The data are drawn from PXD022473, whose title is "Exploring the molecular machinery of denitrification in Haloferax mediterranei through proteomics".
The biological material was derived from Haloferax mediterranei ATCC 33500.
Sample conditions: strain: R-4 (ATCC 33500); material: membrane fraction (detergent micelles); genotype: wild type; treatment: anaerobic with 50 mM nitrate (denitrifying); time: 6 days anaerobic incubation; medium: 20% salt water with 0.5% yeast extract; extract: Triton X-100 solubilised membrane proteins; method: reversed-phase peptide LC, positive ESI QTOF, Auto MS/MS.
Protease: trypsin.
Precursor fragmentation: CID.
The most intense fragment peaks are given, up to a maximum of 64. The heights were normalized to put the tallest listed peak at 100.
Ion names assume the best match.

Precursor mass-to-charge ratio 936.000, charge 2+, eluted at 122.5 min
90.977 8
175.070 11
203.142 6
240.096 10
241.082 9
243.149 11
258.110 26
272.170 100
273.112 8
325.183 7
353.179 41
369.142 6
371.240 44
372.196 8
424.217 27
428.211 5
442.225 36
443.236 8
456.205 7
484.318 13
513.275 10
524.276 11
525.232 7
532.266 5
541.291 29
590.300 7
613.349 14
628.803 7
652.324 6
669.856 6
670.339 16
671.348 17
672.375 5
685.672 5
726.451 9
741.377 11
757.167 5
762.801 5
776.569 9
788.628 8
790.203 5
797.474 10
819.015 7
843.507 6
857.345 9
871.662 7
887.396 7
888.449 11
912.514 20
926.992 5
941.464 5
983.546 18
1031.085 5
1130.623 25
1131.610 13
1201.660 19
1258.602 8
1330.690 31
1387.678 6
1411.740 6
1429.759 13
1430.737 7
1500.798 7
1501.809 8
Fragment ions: 240.096 [b2-H2O] | 241.082 [b2-NH3] | 258.110 [b2] | 272.170 [y2] | 353.179 [b3-H2O] | 371.240 [y3] | 424.217 [b4-H2O] | 442.225 [b4] | 484.318 [y4] | 524.276 [b5-NH3] | 541.291 [b5] | 652.324 [b6-H2O] | 670.339 [b6] | 726.451 [y6] | 741.377 [b7] | 797.474 [y7] | 888.449 [b8] | 912.514 [y8] | 926.992 [prec-H2O++] | 941.464 [b9-H2O] | 983.546 [y9] | 1130.623 [y10] | 1201.660 [y11] | 1330.690 [y12] | 1387.678 [b13] | 1411.740 [y13-H2O] | 1429.759 [y13] | 1500.798 [y14] | 1501.809 [y14 isotope]
Best match: EQLAVEAFADALELVPR
Estimated confidence: 0.99
PTMs: none
Molecular formula: C84H135N21O27
Theoretical neutral mass: 1869.9836 Da
Cleavages seen: 13 of 16